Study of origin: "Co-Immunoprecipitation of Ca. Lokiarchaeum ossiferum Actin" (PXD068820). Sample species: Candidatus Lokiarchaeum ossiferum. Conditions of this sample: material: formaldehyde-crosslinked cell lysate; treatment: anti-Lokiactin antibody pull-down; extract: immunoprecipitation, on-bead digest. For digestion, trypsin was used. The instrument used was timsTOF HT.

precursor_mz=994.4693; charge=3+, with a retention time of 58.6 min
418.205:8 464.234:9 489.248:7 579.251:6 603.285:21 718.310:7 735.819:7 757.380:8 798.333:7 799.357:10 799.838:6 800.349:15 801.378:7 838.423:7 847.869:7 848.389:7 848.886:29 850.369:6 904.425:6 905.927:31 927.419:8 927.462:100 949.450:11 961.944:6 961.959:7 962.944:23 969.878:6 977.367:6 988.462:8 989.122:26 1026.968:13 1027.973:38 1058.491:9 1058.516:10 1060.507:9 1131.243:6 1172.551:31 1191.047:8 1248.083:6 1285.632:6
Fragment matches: y6 = 757.380 | y7 +M(ox) = 904.425 | y8 +R = 1060.507 | y13 2+ = 848.886 | b11 = 1172.551 | b12 +I = 1285.632 | b15 2+ +RSF = 838.423 | precursor-H2O 3+ = 988.462
Matches:
#1 NNIPFGHIEAGIRSFDMRM(ox)PEEINR with a sodium ion in place of a proton (+21.982 Da); the site is not settled	30%
#2 NNIPFGHIEAGIRSFDM(ox)RMPEEINR + a sodium ion in place of a proton (+21.982 Da) (site open)	5%
Observed mass: 2980.386 Da